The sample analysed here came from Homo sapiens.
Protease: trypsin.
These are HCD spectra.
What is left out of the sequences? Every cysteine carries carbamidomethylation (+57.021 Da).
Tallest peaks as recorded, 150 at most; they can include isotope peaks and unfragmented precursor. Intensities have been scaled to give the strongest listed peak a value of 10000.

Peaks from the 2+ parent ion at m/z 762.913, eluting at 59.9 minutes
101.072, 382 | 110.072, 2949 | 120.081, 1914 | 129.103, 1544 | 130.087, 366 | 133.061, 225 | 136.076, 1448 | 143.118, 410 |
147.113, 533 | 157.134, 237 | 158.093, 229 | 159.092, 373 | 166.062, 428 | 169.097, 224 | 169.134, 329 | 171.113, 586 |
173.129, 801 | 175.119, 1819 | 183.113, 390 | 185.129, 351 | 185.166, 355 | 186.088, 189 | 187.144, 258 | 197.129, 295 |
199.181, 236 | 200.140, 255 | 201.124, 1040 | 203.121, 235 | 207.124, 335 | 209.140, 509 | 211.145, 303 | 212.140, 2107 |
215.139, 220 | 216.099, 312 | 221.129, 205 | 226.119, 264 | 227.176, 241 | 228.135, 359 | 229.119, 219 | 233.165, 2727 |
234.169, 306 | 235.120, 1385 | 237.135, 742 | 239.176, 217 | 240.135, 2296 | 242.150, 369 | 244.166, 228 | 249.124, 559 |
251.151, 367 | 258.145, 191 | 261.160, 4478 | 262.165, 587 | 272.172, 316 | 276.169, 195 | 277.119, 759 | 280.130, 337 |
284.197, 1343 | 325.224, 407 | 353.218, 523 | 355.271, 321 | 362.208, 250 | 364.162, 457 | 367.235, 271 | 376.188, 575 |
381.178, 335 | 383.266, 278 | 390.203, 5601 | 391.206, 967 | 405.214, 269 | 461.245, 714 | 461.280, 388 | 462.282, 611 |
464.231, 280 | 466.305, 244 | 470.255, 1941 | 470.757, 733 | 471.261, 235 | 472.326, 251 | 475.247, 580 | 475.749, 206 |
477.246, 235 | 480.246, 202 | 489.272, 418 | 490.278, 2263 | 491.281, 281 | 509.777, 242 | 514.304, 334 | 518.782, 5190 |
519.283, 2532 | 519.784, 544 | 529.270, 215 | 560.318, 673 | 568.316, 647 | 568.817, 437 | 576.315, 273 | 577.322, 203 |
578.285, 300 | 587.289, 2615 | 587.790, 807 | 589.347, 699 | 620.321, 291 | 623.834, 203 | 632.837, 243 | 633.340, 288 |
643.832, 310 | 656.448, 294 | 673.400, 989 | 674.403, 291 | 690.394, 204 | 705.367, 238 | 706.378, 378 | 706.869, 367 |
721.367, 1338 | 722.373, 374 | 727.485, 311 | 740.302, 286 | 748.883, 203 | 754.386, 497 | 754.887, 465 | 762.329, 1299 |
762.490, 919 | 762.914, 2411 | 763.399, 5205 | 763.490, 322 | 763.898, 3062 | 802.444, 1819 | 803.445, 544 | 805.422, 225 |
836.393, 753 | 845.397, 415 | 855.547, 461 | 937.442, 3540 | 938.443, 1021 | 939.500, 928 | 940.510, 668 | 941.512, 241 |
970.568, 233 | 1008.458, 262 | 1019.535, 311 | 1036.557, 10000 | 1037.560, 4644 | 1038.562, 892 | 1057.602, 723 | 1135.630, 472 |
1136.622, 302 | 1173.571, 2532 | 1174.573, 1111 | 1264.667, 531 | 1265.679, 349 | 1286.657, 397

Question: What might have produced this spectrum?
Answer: LFEVPHELVAQSR (0.99)

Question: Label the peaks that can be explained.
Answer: {"101.072": "immonium Q", "110.072": "immonium H", "120.081": "immonium F", "143.118": "internal VA-CO", "158.093": "y(1)-NH3", "169.134": "internal VP-CO", "171.113": "internal VA", "175.119": "y(1)", "197.129": "internal VP", "201.124": "internal EV-CO", "207.124": "internal PH-CO", "216.099": "internal QS", "229.119": "internal EV", "233.165": "a(2)", "234.169": "a(2)+i", "235.120": "internal PH", "249.124": "internal FE-CO", "261.160": "b(2)", "262.165": "b(2)+i", "277.119": "internal FE", "284.197": "internal LVA", "362.208": "a(3)", "364.162": "internal PHE", "376.188": "internal FEV", "390.203": "b(3)", "391.206": "b(3)+i", "461.245": "y(4)", "461.280": "a(4)", "470.255": "y(8)(2+)", "470.757": "y(8)(2+)+i", "471.261": "y(8)(2+)+2i", "477.246": "internal PHEL", "489.272": "b(4)", "509.777": "y(9)-H2O(2+)", "518.782": "y(9)(2+)", "519.283": "y(9)(2+)+i", "519.784": "y(9)(2+)+2i", "560.318": "y(5)", "568.316": "b(10)(2+)", "568.817": "b(10)(2+)+i", "576.315": "internal PHELV", "577.322": "internal PHELV+i", "623.834": "b(11)-NH3(2+)", "632.837": "y(11)(2+)", "633.340": "y(11)(2+)+i", "673.400": "y(6)", "674.403": "y(6)+i", "705.367": "b(6)-H2O", "706.378": "y(12)(2+)", "762.914": "precursor(2+)", "802.444": "y(7)", "803.445": "y(7)+i", "939.500": "y(8)", "940.510": "y(8)+i", "941.512": "y(8)+2i", "1019.535": "y(9)-NH3", "1036.557": "y(9)", "1037.560": "y(9)+i", "1038.562": "y(9)+2i", "1264.667": "y(11)", "1265.679": "y(11)+i"}